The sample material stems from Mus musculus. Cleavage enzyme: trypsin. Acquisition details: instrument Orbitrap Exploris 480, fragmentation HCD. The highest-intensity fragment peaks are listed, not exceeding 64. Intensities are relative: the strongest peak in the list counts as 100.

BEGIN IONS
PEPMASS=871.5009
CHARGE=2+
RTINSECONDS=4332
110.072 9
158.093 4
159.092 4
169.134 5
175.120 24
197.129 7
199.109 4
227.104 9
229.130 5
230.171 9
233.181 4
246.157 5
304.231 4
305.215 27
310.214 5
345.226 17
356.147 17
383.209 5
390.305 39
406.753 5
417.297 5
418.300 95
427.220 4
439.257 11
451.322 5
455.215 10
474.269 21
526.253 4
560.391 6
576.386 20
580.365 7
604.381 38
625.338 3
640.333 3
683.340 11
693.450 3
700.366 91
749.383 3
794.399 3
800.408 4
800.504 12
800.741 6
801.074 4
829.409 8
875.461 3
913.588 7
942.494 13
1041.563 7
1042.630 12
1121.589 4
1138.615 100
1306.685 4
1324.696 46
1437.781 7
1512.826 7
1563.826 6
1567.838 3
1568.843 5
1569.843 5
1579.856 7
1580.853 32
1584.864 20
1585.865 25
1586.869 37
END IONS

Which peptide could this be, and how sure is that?
[TMTpro]-LWPVLEPEEVAR (almost certain, 99%)

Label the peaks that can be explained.
158.093 -> y1-NH3, 159.092 -> immonium W, 169.134 -> int PV-CO, 175.120 -> y1, 197.129 -> int PV, 199.109 -> int EP-CO, 227.104 -> int EP, 229.130 -> y2-NH3, 246.157 -> y2, 305.215 -> whole tag, 310.214 -> int PVL, 345.226 -> y3, 356.147 -> int EPE, 383.209 -> int WPV, 390.305 -> a1, 418.300 -> b1, 439.257 -> int PVLE, 455.215 -> int PEEV, 474.269 -> y4, 526.253 -> int PEEVA, 576.386 -> a2, 604.381 -> b2, 683.340 -> y6-NH3, 700.366 -> y6, 800.504 -> b4, 829.409 -> y7, 913.588 -> b5, 942.494 -> y8, 1041.563 -> y9, 1042.630 -> b6, 1121.589 -> y10-NH3, 1138.615 -> y10, 1306.685 -> y11-H2O, 1324.696 -> y11

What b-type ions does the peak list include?
b1, b2, b4, b5 and b6.

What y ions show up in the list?
y1, y2, y3, y4, y6, y7, y8, y9, y10 and y11.